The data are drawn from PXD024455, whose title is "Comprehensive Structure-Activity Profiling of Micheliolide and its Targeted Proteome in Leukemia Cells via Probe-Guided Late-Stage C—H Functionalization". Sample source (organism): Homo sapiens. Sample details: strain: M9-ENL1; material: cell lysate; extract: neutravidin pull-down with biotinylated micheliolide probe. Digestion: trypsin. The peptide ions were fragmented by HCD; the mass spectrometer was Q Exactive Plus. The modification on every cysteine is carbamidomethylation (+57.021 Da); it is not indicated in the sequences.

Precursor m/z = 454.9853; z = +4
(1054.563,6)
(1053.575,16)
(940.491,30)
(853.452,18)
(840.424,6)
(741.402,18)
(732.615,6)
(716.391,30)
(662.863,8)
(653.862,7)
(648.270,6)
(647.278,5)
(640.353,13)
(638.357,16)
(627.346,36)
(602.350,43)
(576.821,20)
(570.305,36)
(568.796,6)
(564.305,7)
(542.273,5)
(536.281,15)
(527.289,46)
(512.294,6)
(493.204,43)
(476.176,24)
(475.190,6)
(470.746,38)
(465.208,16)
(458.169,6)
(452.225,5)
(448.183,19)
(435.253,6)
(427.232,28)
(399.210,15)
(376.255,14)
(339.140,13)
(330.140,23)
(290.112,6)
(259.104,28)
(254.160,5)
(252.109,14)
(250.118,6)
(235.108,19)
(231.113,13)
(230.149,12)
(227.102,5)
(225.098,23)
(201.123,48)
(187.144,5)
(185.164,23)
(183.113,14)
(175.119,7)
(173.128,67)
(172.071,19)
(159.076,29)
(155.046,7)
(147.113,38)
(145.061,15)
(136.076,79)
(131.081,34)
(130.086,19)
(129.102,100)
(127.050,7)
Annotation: [(129.10, "y1-H2O"), (136.08, "Imm-Y"), (173.13, "internal TV-CO"), (201.12, "internal TV"), (527.29, "y9^2"), (493.20, "b5"), (602.35, "y5"), (147.11, "y1"), (470.75, "y8^2"), (627.35, "y11^2"), (131.08, "a2"), (940.49, "y8"), (716.39, "y6"), (159.08, "b2"), (427.23, "y7^2"), (259.10, "internal SGN"), (476.18, "b5-NH3"), (330.14, "b4"), (225.10, "internal SH"), (576.82, "y10^2"), (235.11, "internal YA"), (172.07, "internal GN"), (130.09, "y1-NH3"), (853.45, "y7"), (465.21, "a5"), (1053.58, "y9"), (145.06, "internal SG"), (376.26, "y3"), (252.11, "internal HN"), (183.11, "internal TV-H2O"), (339.14, "internal SHN"), (230.15, "internal TK"), (662.86, "y12^2"), (653.86, "y12-H2O^2"), (127.05, "internal SG-H2O"), (475.19, "b5-H2O"), (647.28, "b7-H2O"), (227.10, "internal PE"), (452.23, "internal ISHN")]
Match: ASGNYATVISHNPETKK [very strong]
Modified residues: none; Elemental formula: C78H125N23O27; Mass error: +0.3 ppm; Share of listed intensity explained: 80%; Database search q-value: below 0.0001; Taxon: Homo sapiens; Precursor neutral mass: 1815.912 Da